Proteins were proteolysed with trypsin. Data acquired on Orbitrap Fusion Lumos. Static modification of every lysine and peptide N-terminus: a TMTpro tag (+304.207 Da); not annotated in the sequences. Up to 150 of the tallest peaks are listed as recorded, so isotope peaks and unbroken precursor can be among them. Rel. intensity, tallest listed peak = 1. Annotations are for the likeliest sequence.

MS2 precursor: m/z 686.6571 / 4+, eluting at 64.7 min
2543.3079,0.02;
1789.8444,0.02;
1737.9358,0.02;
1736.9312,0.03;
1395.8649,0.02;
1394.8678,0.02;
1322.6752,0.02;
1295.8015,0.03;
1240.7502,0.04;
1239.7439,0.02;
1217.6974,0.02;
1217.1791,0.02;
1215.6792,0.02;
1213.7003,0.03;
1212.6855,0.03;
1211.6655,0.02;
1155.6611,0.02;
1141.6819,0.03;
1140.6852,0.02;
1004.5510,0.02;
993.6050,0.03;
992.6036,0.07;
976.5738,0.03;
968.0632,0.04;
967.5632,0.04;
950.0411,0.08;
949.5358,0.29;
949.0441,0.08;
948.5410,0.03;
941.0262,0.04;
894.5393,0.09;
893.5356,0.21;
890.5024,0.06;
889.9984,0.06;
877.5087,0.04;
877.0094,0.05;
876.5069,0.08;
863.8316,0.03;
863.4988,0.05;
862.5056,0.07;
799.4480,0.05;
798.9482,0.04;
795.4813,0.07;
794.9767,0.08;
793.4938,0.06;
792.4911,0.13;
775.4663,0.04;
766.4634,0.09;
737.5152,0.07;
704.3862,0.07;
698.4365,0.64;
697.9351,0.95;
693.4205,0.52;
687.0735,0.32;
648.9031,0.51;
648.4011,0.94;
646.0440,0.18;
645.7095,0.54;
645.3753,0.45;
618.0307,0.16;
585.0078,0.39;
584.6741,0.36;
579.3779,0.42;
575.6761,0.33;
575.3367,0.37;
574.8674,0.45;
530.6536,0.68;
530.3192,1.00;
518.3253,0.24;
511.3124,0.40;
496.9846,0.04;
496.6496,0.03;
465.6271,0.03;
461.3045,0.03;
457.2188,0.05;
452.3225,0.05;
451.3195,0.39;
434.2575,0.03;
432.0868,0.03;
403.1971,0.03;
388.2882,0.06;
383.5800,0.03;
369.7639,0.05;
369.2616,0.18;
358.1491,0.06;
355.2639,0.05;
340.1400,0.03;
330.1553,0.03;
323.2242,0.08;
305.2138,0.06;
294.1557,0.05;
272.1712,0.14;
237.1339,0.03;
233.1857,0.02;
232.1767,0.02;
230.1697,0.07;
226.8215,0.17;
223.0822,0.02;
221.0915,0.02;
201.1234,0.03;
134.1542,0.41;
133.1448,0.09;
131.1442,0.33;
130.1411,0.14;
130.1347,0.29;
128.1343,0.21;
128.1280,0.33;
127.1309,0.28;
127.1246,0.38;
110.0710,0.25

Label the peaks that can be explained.
m/z 110.0710: immonium H
m/z 127.1246: tag reporter
m/z 127.1309: tag reporter
m/z 128.1280: tag reporter
m/z 128.1343: tag reporter
m/z 130.1347: tag reporter
m/z 130.1411: tag reporter
m/z 131.1442: tag reporter
m/z 133.1448: tag reporter
m/z 134.1542: tag reporter
m/z 201.1234: internal VT
m/z 221.0915: internal GY
m/z 237.1339: internal VH
m/z 294.1557: internal VHG
m/z 305.2138: intact tag
m/z 358.1491: internal HGY
m/z 369.2616: b1(2+)
m/z 369.7639: b1(2+)+i
m/z 451.3195: y1
m/z 452.3225: y1+i
m/z 457.2188: internal VHGY
m/z 461.3045: b3(2+)
m/z 511.3124: b8(3+)
m/z 518.3253: b4(2+)
m/z 530.3192: b9(3+)
m/z 530.6536: b9(3+)+i
m/z 574.8674: b5(2+)
m/z 579.3779: y3
m/z 584.6741: b10(3+)
m/z 585.0078: b10(3+)+i
m/z 648.4011: b6(2+)
m/z 648.9031: b6(2+)+i
m/z 693.4205: y4
m/z 697.9351: b7(2+)
m/z 698.4365: b7(2+)+i
m/z 737.5152: b1
m/z 766.4634: b8(2+)
m/z 775.4663: y5-NH3
m/z 792.4911: y5
m/z 793.4938: y5+i
m/z 794.9767: b9(2+)
m/z 795.4813: b9(2+)+i
m/z 876.5069: b10(2+)
m/z 877.0094: b10(2+)+i
m/z 877.5087: b10(2+)+2i
m/z 893.5356: y6
m/z 894.5393: y6+i
m/z 967.5632: b12-H2O(2+)
m/z 968.0632: b12-H2O(2+)+i
m/z 976.5738: b12(2+)
m/z 992.6036: y7
m/z 993.6050: y7+i
m/z 1155.6611: y8
m/z 1212.6855: y9
m/z 1295.8015: b6
m/z 1394.8678: b7
m/z 1395.8649: b7+i

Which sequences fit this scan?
{"KPSNLFVHGYVTVNGAK": "confident"}

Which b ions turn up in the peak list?
b1, b3, b4, b5, b6, b7, b8, b9, b10 and b12.

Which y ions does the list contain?
y1, y3, y4, y5, y6, y7, y8 and y9.

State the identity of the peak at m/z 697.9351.
The peak at m/z 697.9351 is the ion b7(2+), which here means the first 7 residues (KPSNLFV), charge 2+.

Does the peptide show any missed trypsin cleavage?
Missed cleavages: none.